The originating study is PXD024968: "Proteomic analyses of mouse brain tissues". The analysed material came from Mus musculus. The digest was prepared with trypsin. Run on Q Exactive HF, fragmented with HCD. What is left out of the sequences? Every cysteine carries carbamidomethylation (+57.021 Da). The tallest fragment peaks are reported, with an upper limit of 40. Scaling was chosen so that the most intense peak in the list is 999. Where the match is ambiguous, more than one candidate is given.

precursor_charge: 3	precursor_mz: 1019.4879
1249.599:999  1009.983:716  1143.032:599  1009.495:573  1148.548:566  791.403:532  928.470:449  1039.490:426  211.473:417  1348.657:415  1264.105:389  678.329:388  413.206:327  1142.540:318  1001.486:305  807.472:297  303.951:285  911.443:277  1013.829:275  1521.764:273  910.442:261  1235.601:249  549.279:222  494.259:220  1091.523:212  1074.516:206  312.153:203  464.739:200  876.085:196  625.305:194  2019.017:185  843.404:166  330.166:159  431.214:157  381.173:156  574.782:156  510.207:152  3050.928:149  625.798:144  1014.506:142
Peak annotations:
| m/z | ion |
|---|---|
| 549.279 | y4 |
| 678.329 | y5 +E |
| 791.403 | y6 +L |
| 928.470 | y7 +H |
| 464.739 | y7++ |
| 1091.523 | y8 +Y |
| 1148.548 | y9 +G |
| 574.782 | y9++ |
| 1249.599 | y10 +T |
| 625.305 | y10++ |
| 1348.657 | y11 +V |
| 911.443 | y17++ |
| 1009.495 | y19++ +PV |
| 1142.540 | y21++ +HE |
| 1264.105 | y23++ +GW |
| 330.166 | b3 +ESI |
| 431.214 | b4 +T |
| 910.442 | b8 |
| 1039.490 | b9 +E |
| 1235.601 | b11 +PV |
| 1074.516 | y8-NH3 |
| 312.153 | b3-H2O |
| 413.206 | b4-H2O |
| 1013.829 | prec-NH3+++ |
| 510.207 | int. GWHE |
| 1143.032 | y21++ M+1 |
Candidates:
1) ESITVGWHEPVSNGGSAVTGYHLEMKDR [confident, 99%]
Modifications: none
Formula: C132H202N38O44S
Source protein: Titin (Ttn, A2ASS6)
Position in protein: 28473-28500
Taxon: Mus musculus
Observed mass: 3055.442 Da